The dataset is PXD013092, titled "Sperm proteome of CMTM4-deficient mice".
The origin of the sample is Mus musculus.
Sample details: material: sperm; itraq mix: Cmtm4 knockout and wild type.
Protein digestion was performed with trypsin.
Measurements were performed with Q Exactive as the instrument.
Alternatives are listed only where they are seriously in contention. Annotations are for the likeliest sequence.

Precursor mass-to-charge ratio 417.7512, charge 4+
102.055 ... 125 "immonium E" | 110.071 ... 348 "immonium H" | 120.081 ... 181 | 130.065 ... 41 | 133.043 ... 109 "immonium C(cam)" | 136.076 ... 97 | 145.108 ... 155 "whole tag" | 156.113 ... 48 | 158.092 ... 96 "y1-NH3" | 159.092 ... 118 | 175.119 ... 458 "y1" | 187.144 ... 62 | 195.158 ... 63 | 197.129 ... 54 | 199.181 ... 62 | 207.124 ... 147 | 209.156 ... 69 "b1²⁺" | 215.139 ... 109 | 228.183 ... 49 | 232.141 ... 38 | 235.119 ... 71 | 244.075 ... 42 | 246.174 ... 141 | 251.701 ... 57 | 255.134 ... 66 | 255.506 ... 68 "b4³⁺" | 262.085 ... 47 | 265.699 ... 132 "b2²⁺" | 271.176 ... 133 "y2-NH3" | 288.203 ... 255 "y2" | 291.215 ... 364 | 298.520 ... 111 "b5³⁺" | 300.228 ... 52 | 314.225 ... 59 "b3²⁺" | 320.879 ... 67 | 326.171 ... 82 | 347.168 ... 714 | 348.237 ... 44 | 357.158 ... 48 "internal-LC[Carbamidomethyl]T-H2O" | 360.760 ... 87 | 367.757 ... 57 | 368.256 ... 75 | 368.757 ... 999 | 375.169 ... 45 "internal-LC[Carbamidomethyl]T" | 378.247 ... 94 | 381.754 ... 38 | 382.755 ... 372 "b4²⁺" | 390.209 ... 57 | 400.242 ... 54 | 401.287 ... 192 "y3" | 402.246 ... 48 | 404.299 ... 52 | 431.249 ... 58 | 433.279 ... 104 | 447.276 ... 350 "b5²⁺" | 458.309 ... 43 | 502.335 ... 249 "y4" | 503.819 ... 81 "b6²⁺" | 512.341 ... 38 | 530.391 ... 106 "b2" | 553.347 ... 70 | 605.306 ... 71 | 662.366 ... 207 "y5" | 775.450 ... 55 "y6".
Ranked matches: {"[iTRAQ4plex]-K[iTRAQ4plex]LPHELC[Carbamidomethyl]TLIR": "99%"}
PTMs: an iTRAQ 4-plex tag on the N-terminus, an iTRAQ 4-plex tag on K1 and carbamidomethylation on C7
Theoretical neutral mass: 1666.9796 Da
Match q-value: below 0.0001
Protein match: Mitochondrial-processing peptidase subunit alpha (Pmpca, Q9DC61)